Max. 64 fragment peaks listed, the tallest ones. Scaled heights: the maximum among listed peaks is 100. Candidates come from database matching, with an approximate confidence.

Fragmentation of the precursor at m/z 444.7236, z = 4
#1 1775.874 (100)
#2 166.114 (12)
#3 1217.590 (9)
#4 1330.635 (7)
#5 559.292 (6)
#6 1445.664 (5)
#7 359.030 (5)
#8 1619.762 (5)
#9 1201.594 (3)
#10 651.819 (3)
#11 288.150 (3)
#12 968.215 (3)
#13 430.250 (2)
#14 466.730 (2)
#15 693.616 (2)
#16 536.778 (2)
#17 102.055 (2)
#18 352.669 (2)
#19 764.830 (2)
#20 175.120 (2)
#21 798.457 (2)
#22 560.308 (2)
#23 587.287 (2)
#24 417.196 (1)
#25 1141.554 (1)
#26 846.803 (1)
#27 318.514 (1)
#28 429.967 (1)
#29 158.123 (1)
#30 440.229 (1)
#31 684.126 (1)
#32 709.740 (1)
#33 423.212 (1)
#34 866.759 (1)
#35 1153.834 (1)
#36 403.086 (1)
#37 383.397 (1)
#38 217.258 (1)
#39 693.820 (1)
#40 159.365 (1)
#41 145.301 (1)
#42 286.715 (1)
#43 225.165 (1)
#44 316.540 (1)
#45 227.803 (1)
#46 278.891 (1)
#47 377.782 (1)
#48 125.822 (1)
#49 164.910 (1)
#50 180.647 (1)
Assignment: (tmt)-AEEERVEEEDRR 99%
Formula: C68[13C]4H119N22[15N]O29
Intensity explained: 74%
Bonds covered: 9 of 11
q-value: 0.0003
Measured neutral mass: 1774.865 Da
Peak labels: 1775.874 = p, 166.114 = y2^2, 1217.590 = y9, 1330.635 = b9, 559.292 = b3, 1445.664 = b10, 1201.594 = b8, 288.150 = y4^2, 430.250 = b2, 466.730 = y7^2, 536.778 = b7^2, 102.055 = immonium E, 352.669 = y5^2, 175.120 = y1, 417.196 = y6^2

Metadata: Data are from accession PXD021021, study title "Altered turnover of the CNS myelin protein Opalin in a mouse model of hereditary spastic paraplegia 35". Organism of origin: Mus musculus. The study asks how loss of fatty acid 2-hydroxylase (FA2H), the cause of spastic paraplegia 35, changes the protein make-up of central nervous system myelin. Brain myelin from wild-type and FA2H knockout mice aged 6, 13 and 17 months was compared by TMT-labelled quantitative proteomics. Sample conditions: material: brain myelin; mixed conditions: wild type and FA2H knockout at 6, 13 and 17 months. The proteins underwent trypsin digestion. Note that the instrument was LTQ Orbitrap Velos. Fragment peaks have been charge-reduced to 1+ wherever their charge could be determined.